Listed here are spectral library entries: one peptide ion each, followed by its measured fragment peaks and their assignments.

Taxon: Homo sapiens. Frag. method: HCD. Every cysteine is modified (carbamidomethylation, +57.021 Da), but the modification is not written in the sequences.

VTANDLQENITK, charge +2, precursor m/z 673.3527
Mz 1145.582 Int 100 y_10
Mz 732.388 Int 78 y_6
Mz 173.128 Int 69 a_2
Mz 1074.542 Int 69 y_9
Mz 845.473 Int 59 y_7
Mz 201.123 Int 53 b_2
Mz 183.113 Int 50 b_2-H2O
Mz 960.499 Int 50 y_8
Mz 604.329 Int 50 y_5
Mz 248.161 Int 44 y_2
Mz 254.150 Int 32 b_3-H2O
Mz 128.107 Int 29
Mz 475.286 Int 27 y_4
Mz 715.362 Int 26 y_6-NH3
Mz 971.502 Int 24
Mz 301.113 Int 23 AND internal
Mz 129.102 Int 22 y_1-H2O
Mz 294.951 Int 20
Mz 1128.561 Int 20 y_10-NH3
Mz 1246.627 Int 19 y_11
Mz 147.112 Int 18 y_1
Mz 145.097 Int 16 TA-CO internal
Mz 255.146 Int 8
Mz 402.162 Int 8 TAND internal
Mz 173.092 Int 7 TA internal
Mz 217.082 Int 7
Mz 186.087 Int 7 AN internal
Mz 714.373 Int 6 y_6-H2O
Mz 361.245 Int 6 y_3
Mz 343.160 Int 6 NDL internal
Mz 369.179 Int 6 b_4-NH3
Mz 484.204 Int 6 b_5-NH3
Mz 970.507 Int 6
Mz 130.086 Int 6 y_1-NH3
Mz 898.434 Int 6
Mz 664.349 Int 6 parent-H2O 2+
Mz 1340.972 Int 5
Mz 1129.546 Int 5
Mz 615.309 Int 5 y_11-NH3 2+
Mz 1380.508 Int 5
Mz 586.318 Int 5 y_5-H2O
Mz 483.215 Int 5 b_5-H2O
Mz 189.087 Int 5
Mz 644.351 Int 5
Mz 727.308 Int 5
Mz 600.257 Int 5
Mz 972.523 Int 5
Mz 501.232 Int 5 b_5
Mz 943.457 Int 5
Mz 244.129 Int 5
Mz 485.231 Int 5
Mz 155.118 Int 5
Mz 1085.499 Int 5
Mz 476.228 Int 4
Mz 1074.749 Int 4
Mz 597.277 Int 4
Mz 1057.510 Int 4 y_9-NH3
Mz 169.097 Int 4
Mz 614.812 Int 4 y_11-H2O 2+
Mz 230.077 Int 4 ND internal
Mz 464.959 Int 4
Mz 138.091 Int 4
Mz 373.173 Int 4
Mz 175.119 Int 3
Match probability: 0.99